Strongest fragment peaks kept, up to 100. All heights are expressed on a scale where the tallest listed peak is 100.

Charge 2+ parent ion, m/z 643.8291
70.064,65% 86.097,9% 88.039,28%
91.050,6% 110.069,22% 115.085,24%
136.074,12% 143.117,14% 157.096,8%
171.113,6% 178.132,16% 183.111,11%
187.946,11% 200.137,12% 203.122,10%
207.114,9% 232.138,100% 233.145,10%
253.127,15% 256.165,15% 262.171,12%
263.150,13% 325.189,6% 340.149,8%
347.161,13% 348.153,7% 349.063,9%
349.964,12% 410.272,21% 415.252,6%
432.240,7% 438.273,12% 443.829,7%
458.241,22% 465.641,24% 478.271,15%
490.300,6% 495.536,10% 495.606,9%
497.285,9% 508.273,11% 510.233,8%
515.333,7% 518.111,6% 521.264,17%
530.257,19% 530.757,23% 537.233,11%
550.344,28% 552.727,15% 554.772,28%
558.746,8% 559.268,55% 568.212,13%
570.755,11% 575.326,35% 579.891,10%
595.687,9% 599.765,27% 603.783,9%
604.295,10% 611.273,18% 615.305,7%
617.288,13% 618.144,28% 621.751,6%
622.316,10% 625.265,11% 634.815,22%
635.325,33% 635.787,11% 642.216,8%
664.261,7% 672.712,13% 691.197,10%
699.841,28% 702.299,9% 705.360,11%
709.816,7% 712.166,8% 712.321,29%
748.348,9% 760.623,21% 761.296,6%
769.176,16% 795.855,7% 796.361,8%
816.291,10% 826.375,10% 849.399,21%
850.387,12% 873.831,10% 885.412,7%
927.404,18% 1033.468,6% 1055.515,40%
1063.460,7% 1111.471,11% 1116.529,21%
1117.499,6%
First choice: GLGPLHTTYDGR
Posterior probability: 0.99
Could also be: none close
Monoisotopic mass: 1285.6415 Da
Error: +1.7 ppm
Intensity explained: 41%
Peptide ends: one end was not made by the enzyme
Residues the ladder does not order: G11-R12
Ion assignments:
70.06	immonium P
86.10	immonium L/I
88.04	immonium D
110.07	immonium H
136.07	immonium Y
143.12	a2
171.11	b2
200.14	a3
232.14	y2
325.19	b4
347.16	y3
348.15	y6-NH3++
410.27	a5
438.27	b5
510.23	y4
521.26	y9-H2O++
530.26	y9++
530.76	y9++ 13C
575.33	b6
611.27	y5
615.31	y11++
634.82	precursor-H2O++
635.33	precursor-NH3++
712.32	y6
849.40	y7
1055.52	b10
1116.53	y10

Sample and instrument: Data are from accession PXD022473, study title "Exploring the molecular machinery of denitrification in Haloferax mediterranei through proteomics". The sample comes from Haloferax mediterranei ATCC 33500. The sample: strain: R-4 (ATCC 33500); material: membrane fraction (detergent micelles); genotype: wild type; treatment: anaerobic with 50 mM nitrate (denitrifying); time: 6 days anaerobic incubation; medium: 20% salt water with 0.5% yeast extract; extract: Triton X-100 solubilised membrane proteins; method: reversed-phase peptide LC, positive ESI QTOF, Auto MS/MS. Protease for the digest: trypsin. MS2 fragmentation method: CID.